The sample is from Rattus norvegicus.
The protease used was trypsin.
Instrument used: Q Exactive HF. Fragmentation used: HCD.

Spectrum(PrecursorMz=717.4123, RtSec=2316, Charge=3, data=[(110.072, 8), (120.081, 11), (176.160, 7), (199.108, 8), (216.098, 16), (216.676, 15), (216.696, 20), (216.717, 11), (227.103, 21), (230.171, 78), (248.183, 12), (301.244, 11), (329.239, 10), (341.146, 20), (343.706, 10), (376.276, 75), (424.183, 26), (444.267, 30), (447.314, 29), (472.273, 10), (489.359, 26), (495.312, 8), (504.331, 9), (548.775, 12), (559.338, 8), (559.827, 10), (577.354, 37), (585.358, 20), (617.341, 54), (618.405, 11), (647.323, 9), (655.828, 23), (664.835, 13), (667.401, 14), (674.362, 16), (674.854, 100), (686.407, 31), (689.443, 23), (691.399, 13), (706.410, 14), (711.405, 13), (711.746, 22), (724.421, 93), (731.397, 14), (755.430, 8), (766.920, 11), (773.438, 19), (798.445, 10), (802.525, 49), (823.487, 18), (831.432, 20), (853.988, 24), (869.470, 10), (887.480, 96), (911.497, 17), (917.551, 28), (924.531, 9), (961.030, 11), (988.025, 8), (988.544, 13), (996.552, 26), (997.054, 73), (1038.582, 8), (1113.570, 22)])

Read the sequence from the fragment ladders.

For precursor m/z 717.4123 and charge 3+: neutral mass 2149.215 Da.

y series (read from the C-terminus; start 19.018, water plus a proton):
y1 376.276: +357.258 = K(+229.16)
y2 489.359: +113.083 = L/I
y3 618.405: +129.046 = E
y4 689.443: +71.038 = A
y5 802.525: +113.082 = L/I
y6 917.551: +115.026 = D
MH+ minus the last y ion: 1232.67 = a gap (residues unknown)

The b ladder begins at 1.007 (a proton) and is read from the N-terminus:
b1 329.239: +328.232 = V with the terminal +229.16
b2 444.267: +115.028 = D

b 444.267 plus y 917.551 differs from the neutral mass plus two protons by 789.41 = a gap (residues unknown)

What the steps support is [TMT6plex]-VD<gap 789.41>DLAELK[TMT6plex]; they leave the rest open. I and L are not distinguished.

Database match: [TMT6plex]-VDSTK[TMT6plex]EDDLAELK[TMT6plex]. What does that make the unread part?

Gap 789.41 -> STK[TMT6plex]ED (789.407)
Total: 2149.209 Da calculated, 2149.215 Da from the precursor.

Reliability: 99%
Peaks accounted for: 376.276 [y_1], 489.359 [y_2], 618.405 [y_3], 689.443 [y_4], 802.525 [y_5], 917.551 [y_6], 853.988 [y_11++], 911.497 [y_12++], 329.239 [b_1], 444.267 [b_2], 559.827 [b_6++], 617.341 [b_7++], 674.854 [b_8++], 731.397 [b_9++], 766.920 [b_10++], 831.432 [b_11++], 301.244 [a_1], 711.405 [p-H2O+++], 230.171 [cleaved tag]